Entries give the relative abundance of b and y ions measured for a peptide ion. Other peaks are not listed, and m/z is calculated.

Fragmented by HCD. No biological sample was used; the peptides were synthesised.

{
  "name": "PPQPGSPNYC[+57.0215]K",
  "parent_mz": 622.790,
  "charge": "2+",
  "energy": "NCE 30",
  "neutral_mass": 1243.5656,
  "mz_values": [1147.5200, 1098.4673, 1050.4673, 938.4366, 922.4088, 825.3560, 775.3734, 768.3345, 681.3025, 584.2497, 574.2637, 564.2776, 525.7373, 477.2456, 470.2068, 461.7080, 341.1549, 323.1714, 307.1435, 195.1128, 147.1128],
  "intensity_values": [0.09, 0.08, 0.05, 0.20, 1.00, 0.07, 0.32, 0.03, 0.23, 0.02, 0.23, 0.15, 0.03, 0.03, 0.08, 0.08, 0.01, 0.27, 0.30, 0.05, 0.12],
  "annotation": ["y(10)", "b(10)", "y(9)", "b(9)", "y(8)", "y(7)", "b(8)", "y(6)", "y(5)", "y(4)", "y(10)^2", "b(6)", "y(9)^2", "b(5)", "y(3)", "y(8)^2", "y(5)^2", "b(3)", "y(2)", "b(2)", "y(1)"]
}

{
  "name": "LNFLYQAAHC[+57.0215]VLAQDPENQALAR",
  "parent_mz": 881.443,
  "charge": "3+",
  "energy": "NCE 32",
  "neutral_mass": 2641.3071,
  "mz_values": [1501.7621, 1317.6409, 1218.5724, 1212.5967, 1141.5596, 1058.5417, 1013.5010, 898.4741, 672.3787, 449.7407, 375.2027, 246.1561, 228.1343, 175.1190],
  "intensity_values": [0.10, 0.11, 0.09, 0.12, 0.12, 0.09, 0.22, 1.00, 0.14, 0.18, 0.27, 0.07, 0.40, 0.08],
  "annotation": ["b(13)", "b(11)", "b(10)", "y(11)", "y(10)", "b(9)", "y(9)", "y(8)", "y(6)", "y(8)^2", "b(3)", "y(2)", "b(2)", "y(1)"]
}

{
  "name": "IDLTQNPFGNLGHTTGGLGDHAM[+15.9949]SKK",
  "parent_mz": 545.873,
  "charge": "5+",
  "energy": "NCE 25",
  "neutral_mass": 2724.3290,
  "mz_values": [782.4043, 756.8648, 719.0165, 704.3544, 685.3515, 681.0022, 659.8246, 648.6512, 609.3008, 599.6285, 580.6213, 571.3086, 558.7770, 504.9123, 485.9052, 443.2500, 440.2188, 359.1892, 342.2024, 229.1183, 147.1128],
  "intensity_values": [0.07, 0.09, 0.08, 0.11, 0.27, 0.98, 0.08, 0.38, 0.15, 1.00, 0.06, 0.12, 0.05, 0.04, 0.04, 0.10, 0.05, 0.08, 0.06, 0.23, 0.07],
  "annotation": ["b(7)", "y(15)^2", "y(21)^3", "b(13)^2", "b(6)", "y(20)^3", "y(13)^2", "y(19)^3", "y(12)^2", "y(18)^3", "y(17)^3", "b(5)", "y(11)^2", "y(15)^3", "y(14)^3", "b(4)", "y(13)^3", "y(6)^2", "b(3)", "b(2)", "y(1)"]
}

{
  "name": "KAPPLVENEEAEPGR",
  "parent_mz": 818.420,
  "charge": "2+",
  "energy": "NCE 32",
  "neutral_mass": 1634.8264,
  "mz_values": [1507.7388, 1436.7015, 1339.6488, 1307.6478, 1242.5961, 1129.5120, 1030.4436, 901.4010, 787.3581, 754.3730, 718.8544, 670.3281, 658.3155, 529.2729, 458.2358, 329.1932, 297.1921, 200.1394, 175.1190],
  "intensity_values": [0.01, 0.03, 0.13, 0.01, 0.05, 0.07, 0.10, 0.06, 0.03, 0.01, 1.00, 0.13, 0.03, 0.04, 0.02, 0.16, 0.01, 0.01, 0.03],
  "annotation": ["y(14)", "y(13)", "y(12)", "b(12)", "y(11)", "y(10)", "y(9)", "y(8)", "y(7)", "y(14)^2", "y(13)^2", "y(12)^2", "y(6)", "y(5)", "y(4)", "y(3)", "b(3)", "b(2)", "y(1)"]
}